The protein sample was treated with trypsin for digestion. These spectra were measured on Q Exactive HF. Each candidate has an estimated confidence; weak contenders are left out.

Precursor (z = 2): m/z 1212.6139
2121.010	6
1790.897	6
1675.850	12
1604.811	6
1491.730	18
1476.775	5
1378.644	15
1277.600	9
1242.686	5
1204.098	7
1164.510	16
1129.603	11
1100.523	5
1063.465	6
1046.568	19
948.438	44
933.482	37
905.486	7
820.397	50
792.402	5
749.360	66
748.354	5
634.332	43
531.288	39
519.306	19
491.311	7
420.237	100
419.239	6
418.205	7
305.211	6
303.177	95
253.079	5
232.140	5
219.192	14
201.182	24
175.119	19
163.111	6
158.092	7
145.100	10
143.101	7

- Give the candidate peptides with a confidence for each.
  1. [+304.2054]-DVDDAILTITDSTNDLDAGR [90%]

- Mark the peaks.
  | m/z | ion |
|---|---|
| 158.09 | y(1)-NH3 |
| 175.12 | y(1) |
| 232.14 | y(2) |
| 303.18 | y(3) |
| 305.21 | intact tag |
| 418.21 | y(4) |
| 420.24 | b(1) |
| 491.31 | a(2) |
| 519.31 | b(2) |
| 531.29 | y(5) |
| 634.33 | b(3) |
| 749.36 | b(4) |
| 792.40 | a(5) |
| 820.40 | b(5) |
| 905.49 | a(6) |
| 933.48 | b(6) |
| 948.44 | y(9) |
| 1046.57 | b(7) |
| 1063.47 | y(10) |
| 1129.60 | b(8)-H2O |
| 1164.51 | y(11) |
| 1204.10 | precursor-NH3++ |
| 1242.69 | b(9)-H2O |
| 1277.60 | y(12) |
| 1378.64 | y(13) |
| 1476.78 | b(11) |
| 1491.73 | y(14) |
| 1604.81 | y(15) |
| 1675.85 | y(16) |

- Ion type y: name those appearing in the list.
  y1, y2, y3, y4, y5, y9, y10, y11, y12, y13, y14, y15 and y16.

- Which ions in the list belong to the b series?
  b1, b2, b3, b4, b5, b6, b7 and b11.

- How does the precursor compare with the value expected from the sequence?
  Theory gives m/z 1212.6058; the error is then +6.7 ppm.